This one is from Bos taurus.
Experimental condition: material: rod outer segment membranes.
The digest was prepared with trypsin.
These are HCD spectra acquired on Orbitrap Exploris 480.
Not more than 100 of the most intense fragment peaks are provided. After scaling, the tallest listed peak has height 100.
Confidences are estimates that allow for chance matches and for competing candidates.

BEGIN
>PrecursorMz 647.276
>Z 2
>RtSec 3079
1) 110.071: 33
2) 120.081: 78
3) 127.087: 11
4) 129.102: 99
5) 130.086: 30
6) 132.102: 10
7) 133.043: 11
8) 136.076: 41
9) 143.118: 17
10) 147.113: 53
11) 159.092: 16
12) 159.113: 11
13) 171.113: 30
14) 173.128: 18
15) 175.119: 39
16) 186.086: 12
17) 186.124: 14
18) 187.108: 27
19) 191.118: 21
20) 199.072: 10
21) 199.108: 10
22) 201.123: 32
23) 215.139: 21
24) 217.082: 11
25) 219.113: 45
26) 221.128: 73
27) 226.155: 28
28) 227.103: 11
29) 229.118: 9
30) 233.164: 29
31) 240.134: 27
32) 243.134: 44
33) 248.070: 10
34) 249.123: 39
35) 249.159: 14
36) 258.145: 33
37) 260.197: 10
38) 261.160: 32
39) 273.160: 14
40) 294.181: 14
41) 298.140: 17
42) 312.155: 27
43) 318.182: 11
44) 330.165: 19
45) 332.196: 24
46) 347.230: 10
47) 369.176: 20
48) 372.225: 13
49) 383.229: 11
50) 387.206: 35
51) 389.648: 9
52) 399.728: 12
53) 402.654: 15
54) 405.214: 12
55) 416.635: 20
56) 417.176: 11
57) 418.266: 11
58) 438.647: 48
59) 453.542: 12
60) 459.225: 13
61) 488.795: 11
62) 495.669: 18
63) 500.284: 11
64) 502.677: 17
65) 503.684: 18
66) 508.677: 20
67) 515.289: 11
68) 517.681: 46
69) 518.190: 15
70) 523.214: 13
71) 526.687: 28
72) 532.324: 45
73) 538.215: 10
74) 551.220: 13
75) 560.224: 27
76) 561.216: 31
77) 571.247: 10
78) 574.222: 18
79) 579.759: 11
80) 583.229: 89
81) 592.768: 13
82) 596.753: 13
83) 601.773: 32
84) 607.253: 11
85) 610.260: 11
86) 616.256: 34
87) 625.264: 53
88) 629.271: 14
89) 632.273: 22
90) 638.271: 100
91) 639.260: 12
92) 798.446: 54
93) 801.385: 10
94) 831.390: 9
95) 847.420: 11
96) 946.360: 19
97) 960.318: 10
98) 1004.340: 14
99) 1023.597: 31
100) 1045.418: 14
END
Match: TFVSGAC[Carbamidomethyl]DASIK, carrying a calcium ion in place of two protons (+37.947 Da) at an undetermined site
How sure: 0.75
Could also be: something else (0.25)
Neutral mass: 1292.537 Da
Peak labels: 120.081 is imm F | 129.102 is y1-18 | 130.086 is y1-17 | 133.043 is imm C(cam) | 147.113 is y1 | 221.128 is a2 | 249.123 is b2 | 260.197 is y2 | 347.230 is y3 | 418.266 is y4 | 523.214 is y10^2+ | 596.753 is y11^2+ | 638.271 is parent-18^2+ | 946.360 is y9